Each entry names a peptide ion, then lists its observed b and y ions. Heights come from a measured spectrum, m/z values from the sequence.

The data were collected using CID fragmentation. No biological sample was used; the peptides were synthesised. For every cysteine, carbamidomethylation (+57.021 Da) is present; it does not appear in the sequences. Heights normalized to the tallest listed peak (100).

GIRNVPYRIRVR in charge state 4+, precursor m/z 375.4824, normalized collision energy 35
-----
1) m/z:144.101 ab:2 assignment:y3^3
2) m/z:164.111 ab:1 assignment:b3^2
3) m/z:171.113 ab:5 assignment:b2
4) m/z:175.119 ab:42 assignment:y1
5) m/z:215.648 ab:2 assignment:y3^2
6) m/z:221.132 ab:3 assignment:b4^2
7) m/z:270.666 ab:6 assignment:b5^2
8) m/z:272.190 ab:8 assignment:y4^2
9) m/z:274.187 ab:10 assignment:y2
10) m/z:288.184 ab:32 assignment:y6^3
11) m/z:319.193 ab:5 assignment:b6^2
12) m/z:319.519 ab:5 assignment:b8^3
13) m/z:320.535 ab:60 assignment:y7^3
14) m/z:327.214 ab:12 assignment:b3
15) m/z:350.240 ab:5 assignment:y5^2
16) m/z:353.558 ab:13 assignment:y8^3
17) m/z:357.214 ab:28 assignment:b9^3
18) m/z:391.572 ab:29 assignment:y9^3
19) m/z:409.247 ab:2 assignment:b10^3
20) m/z:430.288 ab:4 assignment:y3
21) m/z:441.257 ab:100 assignment:b4
22) m/z:442.270 ab:39 assignment:b11^3
23) m/z:443.606 ab:19 assignment:y10^3
24) m/z:478.775 ab:10 assignment:b8^2
25) m/z:529.833 ab:7 assignment:y8^2
26) m/z:535.317 ab:9 assignment:b9^2
27) m/z:540.325 ab:30 assignment:b5
28) m/z:543.373 ab:6 assignment:y4
29) m/z:586.854 ab:14 assignment:y9^2
30) m/z:613.367 ab:4 assignment:b10^2
31) m/z:637.378 ab:1 assignment:b6
32) m/z:664.905 ab:1 assignment:y10^2
33) m/z:699.474 ab:1 assignment:y5
34) m/z:721.447 ab:1 assignment:y11^2
35) m/z:800.441 ab:1 assignment:b7
-----

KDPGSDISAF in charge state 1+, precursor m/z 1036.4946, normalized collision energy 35
-----
1) m/z:324.155 ab:1 assignment:y3
2) m/z:341.182 ab:1 assignment:b3
3) m/z:398.203 ab:1 assignment:b4
4) m/z:437.239 ab:1 assignment:y4
5) m/z:485.235 ab:2 assignment:b5
6) m/z:552.266 ab:1 assignment:y5
7) m/z:600.262 ab:11 assignment:b6
8) m/z:639.298 ab:1 assignment:y6
9) m/z:696.320 ab:1 assignment:y7
10) m/z:713.346 ab:16 assignment:b7
11) m/z:793.373 ab:100 assignment:y8
12) m/z:800.378 ab:10 assignment:b8
13) m/z:871.416 ab:29 assignment:b9
14) m/z:908.400 ab:9 assignment:y9
-----

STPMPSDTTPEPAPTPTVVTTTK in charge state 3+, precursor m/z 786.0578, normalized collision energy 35
-----
1) m/z:248.160 ab:1 assignment:y2
2) m/z:275.166 ab:1 assignment:y5^2
3) m/z:286.140 ab:1 assignment:b3
4) m/z:349.208 ab:1 assignment:y3
5) m/z:375.224 ab:1 assignment:y7^2
6) m/z:417.180 ab:19 assignment:b4
7) m/z:423.750 ab:15 assignment:y8^2
8) m/z:450.256 ab:2 assignment:y4
9) m/z:474.274 ab:1 assignment:y9^2
10) m/z:514.233 ab:28 assignment:b5
11) m/z:522.800 ab:100 assignment:y10^2
12) m/z:549.324 ab:2 assignment:y5
13) m/z:558.319 ab:1 assignment:y11^2
14) m/z:601.265 ab:2 assignment:b6
15) m/z:606.845 ab:84 assignment:y12^2
16) m/z:671.367 ab:6 assignment:y13^2
17) m/z:719.893 ab:31 assignment:y14^2
18) m/z:749.440 ab:3 assignment:y7
19) m/z:770.417 ab:20 assignment:y15^2
20) m/z:817.340 ab:5 assignment:b8
21) m/z:820.941 ab:4 assignment:y16^2
22) m/z:846.493 ab:31 assignment:y8
23) m/z:878.454 ab:4 assignment:y17^2
24) m/z:918.387 ab:8 assignment:b9
25) m/z:921.970 ab:4 assignment:y18^2
26) m/z:947.541 ab:3 assignment:y9
27) m/z:970.497 ab:87 assignment:y19^2
28) m/z:1015.440 ab:2 assignment:b10
29) m/z:1044.594 ab:63 assignment:y10
30) m/z:1115.631 ab:2 assignment:y11
31) m/z:1144.483 ab:16 assignment:b11
32) m/z:1212.683 ab:9 assignment:y12
33) m/z:1241.535 ab:1 assignment:b12
34) m/z:1312.573 ab:20 assignment:b13
35) m/z:1341.726 ab:1 assignment:y13
36) m/z:1438.779 ab:1 assignment:y14
37) m/z:1510.673 ab:1 assignment:b15
38) m/z:1640.874 ab:1 assignment:y16
-----

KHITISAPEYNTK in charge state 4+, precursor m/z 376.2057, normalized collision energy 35
-----
1) m/z:127.087 ab:1 assignment:b3^3
2) m/z:133.584 ab:1 assignment:b2^2
3) m/z:147.113 ab:5 assignment:y1
4) m/z:181.605 ab:1 assignment:y3^2
5) m/z:190.126 ab:1 assignment:b3^2
6) m/z:198.464 ab:1 assignment:b5^3
7) m/z:227.475 ab:31 assignment:b6^3
8) m/z:240.650 ab:1 assignment:b4^2
9) m/z:248.160 ab:5 assignment:y2
10) m/z:251.154 ab:1 assignment:b7^3
11) m/z:263.137 ab:7 assignment:y4^2
12) m/z:266.161 ab:2 assignment:b2
13) m/z:283.504 ab:4 assignment:b8^3
14) m/z:297.192 ab:2 assignment:b5^2
15) m/z:326.519 ab:29 assignment:b9^3
16) m/z:327.658 ab:3 assignment:y5^2
17) m/z:340.708 ab:7 assignment:b6^2
18) m/z:362.203 ab:28 assignment:y3
19) m/z:376.185 ab:1 assignment:y6^2
20) m/z:376.227 ab:1 assignment:b7^2
21) m/z:379.245 ab:1 assignment:b3
22) m/z:380.873 ab:1 assignment:b10^3
23) m/z:411.703 ab:2 assignment:y7^2
24) m/z:424.753 ab:13 assignment:b8^2
25) m/z:452.570 ab:2 assignment:b12^3
26) m/z:455.219 ab:1 assignment:y8^2
27) m/z:480.293 ab:4 assignment:b4
28) m/z:489.274 ab:21 assignment:b9^2
29) m/z:511.761 ab:1 assignment:y9^2
30) m/z:525.267 ab:100 assignment:y4
31) m/z:562.285 ab:1 assignment:y10^2
32) m/z:593.377 ab:1 assignment:b5
33) m/z:627.828 ab:1 assignment:b11^2
34) m/z:654.309 ab:46 assignment:y5
35) m/z:680.409 ab:1 assignment:b6
36) m/z:751.362 ab:1 assignment:y6
37) m/z:751.446 ab:1 assignment:b7
38) m/z:822.399 ab:1 assignment:y7
39) m/z:909.431 ab:1 assignment:y8
40) m/z:977.541 ab:1 assignment:b9
-----

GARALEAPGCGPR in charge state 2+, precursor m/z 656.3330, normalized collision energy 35
-----
1) m/z:272.172 ab:2 assignment:y2
2) m/z:285.167 ab:10 assignment:b3
3) m/z:299.669 ab:1 assignment:b6^2
4) m/z:322.153 ab:1 assignment:y6^2
5) m/z:329.193 ab:6 assignment:y3
6) m/z:335.188 ab:1 assignment:b7^2
7) m/z:356.204 ab:4 assignment:b4
8) m/z:412.225 ab:1 assignment:b9^2
9) m/z:422.193 ab:2 assignment:y8^2
10) m/z:469.288 ab:9 assignment:b5
11) m/z:489.224 ab:3 assignment:y4
12) m/z:492.240 ab:3 assignment:b10^2
13) m/z:514.253 ab:1 assignment:y10^2
14) m/z:520.751 ab:3 assignment:b11^2
15) m/z:546.245 ab:6 assignment:y5
16) m/z:569.277 ab:2 assignment:b12^2
17) m/z:592.304 ab:15 assignment:y11^2
18) m/z:598.331 ab:95 assignment:b6
19) m/z:643.298 ab:57 assignment:y6
20) m/z:669.368 ab:32 assignment:b7
21) m/z:714.335 ab:100 assignment:y7
22) m/z:766.421 ab:4 assignment:b8
23) m/z:823.442 ab:9 assignment:b9
24) m/z:843.378 ab:34 assignment:y8
25) m/z:956.462 ab:26 assignment:y9
26) m/z:983.473 ab:14 assignment:b10
27) m/z:1027.499 ab:44 assignment:y10
28) m/z:1040.494 ab:14 assignment:b11
29) m/z:1137.547 ab:10 assignment:b12
30) m/z:1183.600 ab:1 assignment:y11
-----

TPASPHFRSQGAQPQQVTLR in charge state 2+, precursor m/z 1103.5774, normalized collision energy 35
-----
1) m/z:357.177 ab:3 assignment:b4
2) m/z:389.251 ab:10 assignment:y3
3) m/z:454.230 ab:7 assignment:b5
4) m/z:488.319 ab:14 assignment:y4
5) m/z:549.307 ab:5 assignment:y10^2
6) m/z:555.278 ab:5 assignment:b10^2
7) m/z:591.289 ab:5 assignment:b6
8) m/z:613.336 ab:2 assignment:y11^2
9) m/z:616.378 ab:7 assignment:y5
10) m/z:619.307 ab:1 assignment:b12^2
11) m/z:683.337 ab:4 assignment:b13^2
12) m/z:731.863 ab:7 assignment:b14^2
13) m/z:734.903 ab:1 assignment:y13^2
14) m/z:738.357 ab:8 assignment:b7
15) m/z:744.436 ab:2 assignment:y6
16) m/z:795.892 ab:9 assignment:b15^2
17) m/z:808.437 ab:20 assignment:y14^2
18) m/z:841.489 ab:100 assignment:y7
19) m/z:876.966 ab:37 assignment:y15^2
20) m/z:894.458 ab:33 assignment:b8
21) m/z:909.456 ab:30 assignment:b17^2
22) m/z:925.493 ab:33 assignment:y16^2
23) m/z:959.980 ab:13 assignment:b18^2
24) m/z:969.009 ab:34 assignment:y17^2
25) m/z:969.548 ab:100 assignment:y8
26) m/z:981.490 ab:17 assignment:b9
27) m/z:1040.585 ab:52 assignment:y9
28) m/z:1053.054 ab:47 assignment:y19^2
29) m/z:1097.606 ab:33 assignment:y10
30) m/z:1109.549 ab:2 assignment:b10
31) m/z:1166.570 ab:10 assignment:b11
32) m/z:1225.665 ab:22 assignment:y11
33) m/z:1237.607 ab:23 assignment:b12
34) m/z:1312.697 ab:77 assignment:y12
35) m/z:1365.666 ab:58 assignment:b13
36) m/z:1462.719 ab:4 assignment:b14
37) m/z:1468.798 ab:4 assignment:y13
38) m/z:1590.777 ab:7 assignment:b15
39) m/z:1718.836 ab:4 assignment:b16
40) m/z:1752.925 ab:3 assignment:y15
41) m/z:1817.904 ab:4 assignment:b17
42) m/z:1918.952 ab:7 assignment:b18
-----

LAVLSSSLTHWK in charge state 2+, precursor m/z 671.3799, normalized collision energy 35
-----
1) m/z:284.197 ab:24 assignment:b3
2) m/z:333.192 ab:22 assignment:y2
3) m/z:386.211 ab:1 assignment:y6^2
4) m/z:397.281 ab:7 assignment:b4
5) m/z:429.727 ab:1 assignment:y7^2
6) m/z:470.251 ab:15 assignment:y3
7) m/z:473.243 ab:6 assignment:y8^2
8) m/z:484.313 ab:4 assignment:b5
9) m/z:505.287 ab:1 assignment:b10^2
10) m/z:529.785 ab:28 assignment:y9^2
11) m/z:571.299 ab:32 assignment:y4
12) m/z:571.345 ab:32 assignment:b6
13) m/z:579.319 ab:60 assignment:y10^2
14) m/z:598.327 ab:1 assignment:b11^2
15) m/z:614.838 ab:13 assignment:y11^2
16) m/z:658.377 ab:2 assignment:b7
17) m/z:684.383 ab:10 assignment:y5
18) m/z:771.415 ab:26 assignment:y6
19) m/z:771.461 ab:26 assignment:b8
20) m/z:858.447 ab:43 assignment:y7
21) m/z:872.509 ab:3 assignment:b9
22) m/z:945.479 ab:100 assignment:y8
23) m/z:1009.568 ab:17 assignment:b10
24) m/z:1058.563 ab:41 assignment:y9
25) m/z:1157.631 ab:8 assignment:y10
26) m/z:1195.647 ab:11 assignment:b11
27) m/z:1228.668 ab:1 assignment:y11
-----

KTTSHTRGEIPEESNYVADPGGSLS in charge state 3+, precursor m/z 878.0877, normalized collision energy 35
-----
1) m/z:306.166 ab:1 assignment:y3
2) m/z:328.672 ab:1 assignment:b6^2
3) m/z:331.198 ab:1 assignment:b3
4) m/z:363.187 ab:1 assignment:y4
5) m/z:406.722 ab:1 assignment:b7^2
6) m/z:418.230 ab:1 assignment:b4
7) m/z:420.209 ab:1 assignment:y5
8) m/z:435.233 ab:1 assignment:b8^2
9) m/z:517.262 ab:20 assignment:y6
10) m/z:555.289 ab:1 assignment:b5
11) m/z:556.296 ab:12 assignment:b10^2
12) m/z:604.823 ab:1 assignment:b11^2
13) m/z:632.289 ab:6 assignment:y7
14) m/z:656.336 ab:1 assignment:b6
15) m/z:669.344 ab:2 assignment:b12^2
16) m/z:703.326 ab:4 assignment:y8
17) m/z:733.865 ab:3 assignment:b13^2
18) m/z:777.381 ab:5 assignment:b14^2
19) m/z:802.394 ab:3 assignment:y9
20) m/z:812.437 ab:2 assignment:b7
21) m/z:834.403 ab:5 assignment:b15^2
22) m/z:869.459 ab:6 assignment:b8
23) m/z:915.935 ab:11 assignment:b16^2
24) m/z:965.457 ab:17 assignment:y10
25) m/z:965.469 ab:17 assignment:b17^2
26) m/z:998.501 ab:1 assignment:b9
27) m/z:1000.987 ab:16 assignment:b18^2
28) m/z:1039.487 ab:2 assignment:y20^2
29) m/z:1058.501 ab:100 assignment:b19^2
30) m/z:1079.500 ab:1 assignment:y11
31) m/z:1107.027 ab:1 assignment:b20^2
32) m/z:1111.585 ab:2 assignment:b10
33) m/z:1135.538 ab:4 assignment:b21^2
34) m/z:1151.533 ab:1 assignment:y22^2
35) m/z:1164.049 ab:8 assignment:b22^2
36) m/z:1166.532 ab:1 assignment:y12
37) m/z:1202.057 ab:1 assignment:y23^2
38) m/z:1207.565 ab:20 assignment:b23^2
39) m/z:1208.638 ab:3 assignment:b11
40) m/z:1252.580 ab:1 assignment:y24^2
41) m/z:1264.107 ab:1 assignment:b24^2
42) m/z:1295.575 ab:1 assignment:y13
43) m/z:1337.681 ab:1 assignment:b12
44) m/z:1424.618 ab:1 assignment:y14
45) m/z:1466.723 ab:1 assignment:b13
46) m/z:1521.670 ab:3 assignment:y15
47) m/z:1553.755 ab:1 assignment:b14
48) m/z:1634.754 ab:1 assignment:y16
49) m/z:1820.818 ab:1 assignment:y18
50) m/z:1830.862 ab:1 assignment:b16
51) m/z:1976.920 ab:1 assignment:y19
-----

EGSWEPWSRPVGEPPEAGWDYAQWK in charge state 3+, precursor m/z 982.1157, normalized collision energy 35
-----
1) m/z:333.192 ab:2 assignment:y2
2) m/z:460.183 ab:4 assignment:b4
3) m/z:461.251 ab:3 assignment:y3
4) m/z:498.732 ab:1 assignment:y7^2
5) m/z:527.243 ab:5 assignment:y8^2
6) m/z:532.288 ab:5 assignment:y4
7) m/z:558.249 ab:4 assignment:b9^2
8) m/z:589.225 ab:19 assignment:b5
9) m/z:606.775 ab:2 assignment:b10^2
10) m/z:627.283 ab:5 assignment:y10^2
11) m/z:656.309 ab:6 assignment:b11^2
12) m/z:675.809 ab:14 assignment:y11^2
13) m/z:686.278 ab:2 assignment:b6
14) m/z:695.351 ab:21 assignment:y5
15) m/z:749.341 ab:62 assignment:b13^2
16) m/z:788.857 ab:7 assignment:y13^2
17) m/z:797.868 ab:7 assignment:b14^2
18) m/z:810.378 ab:12 assignment:y6
19) m/z:866.902 ab:2 assignment:y15^2
20) m/z:910.916 ab:26 assignment:b16^2
21) m/z:959.389 ab:14 assignment:b8
22) m/z:996.457 ab:12 assignment:y7
23) m/z:1053.479 ab:38 assignment:y8
24) m/z:1115.490 ab:25 assignment:b9
25) m/z:1124.516 ab:20 assignment:y9
26) m/z:1125.498 ab:20 assignment:b20^2
27) m/z:1130.035 ab:4 assignment:y19^2
28) m/z:1207.030 ab:24 assignment:b21^2
29) m/z:1212.543 ab:1 assignment:b10
30) m/z:1242.548 ab:4 assignment:b22^2
31) m/z:1253.559 ab:3 assignment:y10
32) m/z:1311.612 ab:20 assignment:b11
33) m/z:1350.611 ab:27 assignment:y11
34) m/z:1368.633 ab:5 assignment:b12
35) m/z:1408.149 ab:16 assignment:y24^2
36) m/z:1447.664 ab:61 assignment:y12
37) m/z:1497.676 ab:100 assignment:b13
38) m/z:1594.729 ab:1 assignment:b14
39) m/z:1633.728 ab:6 assignment:y14
40) m/z:1732.797 ab:1 assignment:y15
41) m/z:1829.849 ab:1 assignment:y16
-----

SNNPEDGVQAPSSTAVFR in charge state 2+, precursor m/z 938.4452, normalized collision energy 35
-----
1) m/z:316.125 ab:1 assignment:b3
2) m/z:322.187 ab:5 assignment:y2
3) m/z:413.178 ab:1 assignment:b4
4) m/z:421.256 ab:4 assignment:y3
5) m/z:468.251 ab:1 assignment:y9^2
6) m/z:492.293 ab:3 assignment:y4
7) m/z:532.280 ab:1 assignment:y10^2
8) m/z:542.221 ab:2 assignment:b5
9) m/z:593.341 ab:5 assignment:y5
10) m/z:610.325 ab:1 assignment:y12^2
11) m/z:657.247 ab:15 assignment:b6
12) m/z:680.373 ab:5 assignment:y6
13) m/z:714.269 ab:2 assignment:b7
14) m/z:732.360 ab:3 assignment:y14^2
15) m/z:767.405 ab:8 assignment:y7
16) m/z:780.886 ab:55 assignment:y15^2
17) m/z:813.337 ab:18 assignment:b8
18) m/z:837.908 ab:10 assignment:y16^2
19) m/z:864.457 ab:100 assignment:y8
20) m/z:894.929 ab:7 assignment:y17^2
21) m/z:935.495 ab:1 assignment:y9
22) m/z:941.396 ab:1 assignment:b9
23) m/z:1012.433 ab:36 assignment:b10
24) m/z:1063.553 ab:51 assignment:y10
25) m/z:1109.486 ab:1 assignment:b11
26) m/z:1162.621 ab:5 assignment:y11
27) m/z:1196.518 ab:1 assignment:b12
28) m/z:1219.643 ab:32 assignment:y12
29) m/z:1283.550 ab:3 assignment:b13
30) m/z:1334.670 ab:8 assignment:y13
31) m/z:1384.598 ab:2 assignment:b14
32) m/z:1455.635 ab:2 assignment:b15
33) m/z:1463.713 ab:2 assignment:y14
34) m/z:1554.703 ab:6 assignment:b16
35) m/z:1560.765 ab:3 assignment:y15
36) m/z:1674.808 ab:1 assignment:y16
37) m/z:1701.771 ab:4 assignment:b17
-----

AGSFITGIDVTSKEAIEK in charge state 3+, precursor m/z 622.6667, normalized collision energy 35
-----
1) m/z:195.123 ab:1 assignment:y3^2
2) m/z:216.098 ab:2 assignment:b3
3) m/z:230.642 ab:1 assignment:y4^2
4) m/z:276.155 ab:1 assignment:y2
5) m/z:295.163 ab:1 assignment:y5^2
6) m/z:359.211 ab:1 assignment:y6^2
7) m/z:363.166 ab:3 assignment:b4
8) m/z:389.239 ab:1 assignment:y3
9) m/z:402.727 ab:1 assignment:y7^2
10) m/z:453.251 ab:1 assignment:y8^2
11) m/z:460.277 ab:2 assignment:y4
12) m/z:476.250 ab:10 assignment:b5
13) m/z:502.785 ab:8 assignment:y9^2
14) m/z:560.298 ab:6 assignment:y10^2
15) m/z:577.298 ab:6 assignment:b6
16) m/z:589.319 ab:1 assignment:y5
17) m/z:616.840 ab:21 assignment:y11^2
18) m/z:634.320 ab:1 assignment:b7
19) m/z:639.340 ab:1 assignment:b13^2
20) m/z:645.351 ab:22 assignment:y12^2
21) m/z:695.875 ab:100 assignment:y13^2
22) m/z:717.414 ab:1 assignment:y6
23) m/z:739.380 ab:1 assignment:b15^2
24) m/z:747.404 ab:1 assignment:b8
25) m/z:752.417 ab:81 assignment:y14^2
26) m/z:795.922 ab:1 assignment:b16^2
27) m/z:804.446 ab:1 assignment:y7
28) m/z:825.951 ab:33 assignment:y15^2
29) m/z:860.444 ab:2 assignment:b17^2
30) m/z:862.430 ab:1 assignment:b9
31) m/z:869.467 ab:20 assignment:y16^2
32) m/z:897.978 ab:7 assignment:y17^2
33) m/z:905.494 ab:1 assignment:y8
34) m/z:961.499 ab:1 assignment:b10
35) m/z:1004.562 ab:1 assignment:y9
36) m/z:1062.547 ab:1 assignment:b11
37) m/z:1119.589 ab:1 assignment:y10
38) m/z:1149.579 ab:1 assignment:b12
39) m/z:1289.695 ab:1 assignment:y12
-----

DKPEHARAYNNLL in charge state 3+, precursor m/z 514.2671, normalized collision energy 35
-----
1) m/z:171.095 ab:1 assignment:b3^2
2) m/z:235.616 ab:1 assignment:b4^2
3) m/z:244.129 ab:1 assignment:b2
4) m/z:245.186 ab:1 assignment:y2
5) m/z:304.145 ab:1 assignment:b5^2
6) m/z:339.664 ab:1 assignment:b6^2
7) m/z:341.182 ab:1 assignment:b3
8) m/z:359.229 ab:1 assignment:y3
9) m/z:417.714 ab:1 assignment:b7^2
10) m/z:432.240 ab:1 assignment:y7^2
11) m/z:453.233 ab:1 assignment:b8^2
12) m/z:473.272 ab:1 assignment:y4
13) m/z:534.765 ab:1 assignment:b9^2
14) m/z:536.288 ab:1 assignment:y9^2
15) m/z:591.786 ab:2 assignment:b10^2
16) m/z:600.810 ab:1 assignment:y10^2
17) m/z:607.283 ab:1 assignment:b5
18) m/z:636.335 ab:1 assignment:y5
19) m/z:648.808 ab:100 assignment:b11^2
20) m/z:649.336 ab:100 assignment:y11^2
21) m/z:678.321 ab:1 assignment:b6
22) m/z:705.350 ab:75 assignment:b12^2
23) m/z:707.372 ab:1 assignment:y6
24) m/z:713.383 ab:1 assignment:y12^2
25) m/z:863.473 ab:1 assignment:y7
26) m/z:934.510 ab:1 assignment:y8
27) m/z:1068.522 ab:1 assignment:b9
-----

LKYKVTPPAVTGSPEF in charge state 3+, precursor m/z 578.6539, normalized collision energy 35
-----
1) m/z:166.086 ab:4 assignment:y1
2) m/z:242.186 ab:1 assignment:b2
3) m/z:267.176 ab:1 assignment:b4^2
4) m/z:295.129 ab:1 assignment:y2
5) m/z:316.710 ab:1 assignment:b5^2
6) m/z:367.234 ab:2 assignment:b6^2
7) m/z:392.182 ab:13 assignment:y3
8) m/z:405.250 ab:1 assignment:b3
9) m/z:415.760 ab:1 assignment:b7^2
10) m/z:464.287 ab:1 assignment:b8^2
11) m/z:479.214 ab:1 assignment:y4
12) m/z:499.805 ab:2 assignment:b9^2
13) m/z:536.235 ab:2 assignment:y5
14) m/z:549.340 ab:16 assignment:b10^2
15) m/z:599.863 ab:3 assignment:b11^2
16) m/z:628.374 ab:2 assignment:b12^2
17) m/z:632.413 ab:1 assignment:b5
18) m/z:637.283 ab:9 assignment:y6
19) m/z:665.356 ab:1 assignment:y13^2
20) m/z:671.890 ab:27 assignment:b13^2
21) m/z:720.417 ab:3 assignment:b14^2
22) m/z:733.461 ab:1 assignment:b6
23) m/z:736.351 ab:1 assignment:y7
24) m/z:746.888 ab:1 assignment:y14^2
25) m/z:784.938 ab:100 assignment:b15^2
26) m/z:807.388 ab:1 assignment:y8
27) m/z:810.935 ab:1 assignment:y15^2
28) m/z:830.513 ab:1 assignment:b7
29) m/z:904.441 ab:1 assignment:y9
30) m/z:927.566 ab:1 assignment:b8
31) m/z:998.603 ab:1 assignment:b9
32) m/z:1001.494 ab:1 assignment:y10
33) m/z:1097.672 ab:1 assignment:b10
34) m/z:1102.542 ab:1 assignment:y11
35) m/z:1198.719 ab:1 assignment:b11
36) m/z:1201.610 ab:1 assignment:y12
37) m/z:1255.741 ab:1 assignment:b12
38) m/z:1342.773 ab:1 assignment:b13
-----

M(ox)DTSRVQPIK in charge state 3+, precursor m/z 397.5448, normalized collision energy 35
-----
1) m/z:147.113 ab:6 assignment:y1
2) m/z:179.128 ab:2 assignment:y3^2
3) m/z:243.158 ab:1 assignment:y4^2
4) m/z:260.197 ab:1 assignment:y2
5) m/z:263.070 ab:17 assignment:b2
6) m/z:292.692 ab:1 assignment:y5^2
7) m/z:304.129 ab:1 assignment:b5^2
8) m/z:353.663 ab:1 assignment:b6^2
9) m/z:357.250 ab:27 assignment:y3
10) m/z:364.117 ab:17 assignment:b3
11) m/z:370.742 ab:100 assignment:y6^2
12) m/z:414.259 ab:17 assignment:y7^2
13) m/z:417.692 ab:6 assignment:b7^2
14) m/z:451.149 ab:1 assignment:b4
15) m/z:464.782 ab:50 assignment:y8^2
16) m/z:466.219 ab:6 assignment:b8^2
17) m/z:485.308 ab:1 assignment:y4
18) m/z:522.296 ab:31 assignment:y9^2
19) m/z:522.761 ab:16 assignment:b9^2
20) m/z:584.377 ab:1 assignment:y5
21) m/z:607.250 ab:1 assignment:b5
22) m/z:706.319 ab:1 assignment:b6
23) m/z:740.478 ab:1 assignment:y6
24) m/z:827.510 ab:1 assignment:y7
25) m/z:834.377 ab:2 assignment:b7
26) m/z:931.430 ab:1 assignment:b8
-----